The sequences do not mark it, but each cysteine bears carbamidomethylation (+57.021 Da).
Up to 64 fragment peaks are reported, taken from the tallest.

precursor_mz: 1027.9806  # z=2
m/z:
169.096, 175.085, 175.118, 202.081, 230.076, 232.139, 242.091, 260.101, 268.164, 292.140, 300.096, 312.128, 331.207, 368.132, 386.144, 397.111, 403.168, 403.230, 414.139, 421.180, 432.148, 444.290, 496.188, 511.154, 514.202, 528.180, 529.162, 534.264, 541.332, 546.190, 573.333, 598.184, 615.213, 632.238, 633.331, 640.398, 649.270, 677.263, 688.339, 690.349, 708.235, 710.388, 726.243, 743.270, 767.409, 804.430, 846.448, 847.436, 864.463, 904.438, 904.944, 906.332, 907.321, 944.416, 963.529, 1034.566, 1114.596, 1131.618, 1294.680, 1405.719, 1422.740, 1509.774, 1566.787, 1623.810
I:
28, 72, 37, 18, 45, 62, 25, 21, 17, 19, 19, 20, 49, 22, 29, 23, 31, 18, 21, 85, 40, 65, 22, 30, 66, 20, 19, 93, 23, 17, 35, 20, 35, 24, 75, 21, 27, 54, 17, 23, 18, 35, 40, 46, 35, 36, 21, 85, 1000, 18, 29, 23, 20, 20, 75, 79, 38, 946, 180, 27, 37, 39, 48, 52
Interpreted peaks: y1 (175.118), y2 (232.139), y3 (331.207), y4 (444.290), y5 (573.333), y6 (710.388), y7 (767.409), y8 (864.463), y9 (963.529), y10 (1034.566), y11 (1131.618), y12 (1294.680), y13 (1422.740), y14 (1509.774), y15 (1566.787), y16 (1623.810), b2 (230.076), b3 (432.148), b5 (546.190), y8-H2O (846.448), y8-NH3 (847.436), y11-NH3 (1114.596), y13-NH3 (1405.719), y17-H2O++ (904.438), b3-H2O (414.139), b5-H2O (528.180), b5-NH3 (529.162), b6-H2O (615.213), b7-H2O (743.270), b8-H2O (906.332), b8-NH3 (907.321), a2 (202.081), internal PA (169.096), internal W[Oxidation]G (260.101), internal PAV (268.164), internal PGH (292.140), internal PGHE (421.180), internal PGHEI (534.264), internal PGHEIV (633.331), y17-H2O++ 13C (904.944)
Peptide call: NDW[Oxidation]GGSQYPAVPGHEIVGR - highly likely
Elemental formula: C90H131N27O29
Precursor error: -6.8 ppm
Matched intensity: 84%
Protein: Alcohol dehydrogenase GroES domain protein (Fjoh_3293, A5FER6)
Protein positions: 52-70
Protein's organism: Flavobacterium johnsoniae
Measured neutral mass: 2053.947 Da
Residues whose order the peaks leave open: N1-D2

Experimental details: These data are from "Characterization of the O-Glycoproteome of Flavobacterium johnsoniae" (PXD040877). Sample source (organism): Flavobacterium johnsoniae UW101. Experimental condition: strain: UW101; material: soluble fraction; extract: SDS-PAGE gel bands, trypsin digest. Digestion: trypsin. Mass spectrometer used: Orbitrap Fusion Lumos.